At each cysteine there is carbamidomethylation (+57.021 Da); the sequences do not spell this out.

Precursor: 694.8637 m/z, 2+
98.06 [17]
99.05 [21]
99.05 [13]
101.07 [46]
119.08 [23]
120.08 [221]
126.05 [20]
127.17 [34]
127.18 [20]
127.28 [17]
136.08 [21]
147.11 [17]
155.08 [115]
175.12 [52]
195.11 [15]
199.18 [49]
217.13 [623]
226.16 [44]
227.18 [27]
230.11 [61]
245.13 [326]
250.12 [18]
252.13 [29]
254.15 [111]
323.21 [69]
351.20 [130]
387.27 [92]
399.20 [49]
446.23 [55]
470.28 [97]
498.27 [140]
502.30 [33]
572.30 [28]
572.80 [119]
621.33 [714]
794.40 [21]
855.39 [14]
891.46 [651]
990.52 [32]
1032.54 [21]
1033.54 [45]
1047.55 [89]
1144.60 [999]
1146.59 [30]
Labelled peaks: 120.08 immonium F | 136.08 immonium Y | 155.08 internal PG | 175.12 y1+ | 195.11 internal PP | 217.13 a2+ | 245.13 b2+ | 252.13 internal PPG | 254.15 internal PGV | 351.20 internal PPGV | 387.27 y3+ | 399.20 b4+ | 446.23 y7++ | 470.28 a5+ | 498.27 b5+ | 502.30 y4+ | 572.80 y10++ | 621.33 y11++ | 794.40 y6+ | 891.46 y7+ | 990.52 y8+ | 1047.55 y9+ | 1144.60 y10+
Top candidate: FPPGVPYEDVLR
Confidence: 99%
PTMs: none
Chemical formula: C66H97N15O18
Precursor mass error: -0.5 ppm
Share of listed intensity explained: 88%
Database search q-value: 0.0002
Protein match: Calponin-homology (CH) domain-containing protein (PSYICH_LOCUS6789, A0A9P0GE06)
Stretches of unproven order: Y7-E8, V10-L11

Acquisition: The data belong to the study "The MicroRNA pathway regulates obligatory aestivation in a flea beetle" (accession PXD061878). Sampled organism(s): Psylliodes chrysocephalus. Conditions of this sample: material: whole body, adult females (pool of 4). Protease: trypsin. Setup: Q Exactive, HCD.